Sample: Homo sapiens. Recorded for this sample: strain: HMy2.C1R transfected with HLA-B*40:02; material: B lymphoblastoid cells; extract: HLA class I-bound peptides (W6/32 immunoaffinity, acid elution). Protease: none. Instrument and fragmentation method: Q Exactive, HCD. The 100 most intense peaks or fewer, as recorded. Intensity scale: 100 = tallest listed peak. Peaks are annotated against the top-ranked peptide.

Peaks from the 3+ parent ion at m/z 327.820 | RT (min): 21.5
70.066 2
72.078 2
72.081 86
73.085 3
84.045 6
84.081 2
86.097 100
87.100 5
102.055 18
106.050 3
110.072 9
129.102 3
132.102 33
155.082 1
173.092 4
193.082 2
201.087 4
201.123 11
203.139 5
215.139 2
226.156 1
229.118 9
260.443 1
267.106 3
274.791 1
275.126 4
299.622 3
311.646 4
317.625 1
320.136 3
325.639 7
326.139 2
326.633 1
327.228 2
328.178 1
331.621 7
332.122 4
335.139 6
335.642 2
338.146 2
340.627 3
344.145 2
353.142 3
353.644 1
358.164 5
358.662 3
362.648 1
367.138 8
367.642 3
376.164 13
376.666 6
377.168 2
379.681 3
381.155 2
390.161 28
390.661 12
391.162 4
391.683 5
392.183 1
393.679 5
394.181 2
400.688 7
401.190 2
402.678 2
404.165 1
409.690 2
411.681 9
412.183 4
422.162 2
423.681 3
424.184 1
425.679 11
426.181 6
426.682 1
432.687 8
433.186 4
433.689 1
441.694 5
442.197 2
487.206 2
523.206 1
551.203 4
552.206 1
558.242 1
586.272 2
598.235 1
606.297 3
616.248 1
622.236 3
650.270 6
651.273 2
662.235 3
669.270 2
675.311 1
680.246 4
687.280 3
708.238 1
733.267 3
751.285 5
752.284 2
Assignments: 86.097 imm(L/I), 72.081 imm(V), 132.102 y1+, 102.055 imm(E), 201.123 internal EV-CO, 229.118 internal EV, 84.045 imm(E-H2O), 87.100 imm(L/I) iso1, 203.139 y2+, 358.164 internal EEV, 551.203 b4+, 680.246 b5+, 662.235 b5-H2O+, 73.085 imm(V) iso1, 487.206 internal EEEV, 422.162 b3+, 523.206 a4+, 552.206 b4+ iso1
First choice: YEEEEVAI (good)
PTMs: none
Theoretical neutral mass: 980.4339 Da
Matched intensity: 50%
Backbone bonds with an ion: 5 of 7
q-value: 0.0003
Precursor neutral mass: 980.438 Da
Order not fixed by the main ion series: Y1-E3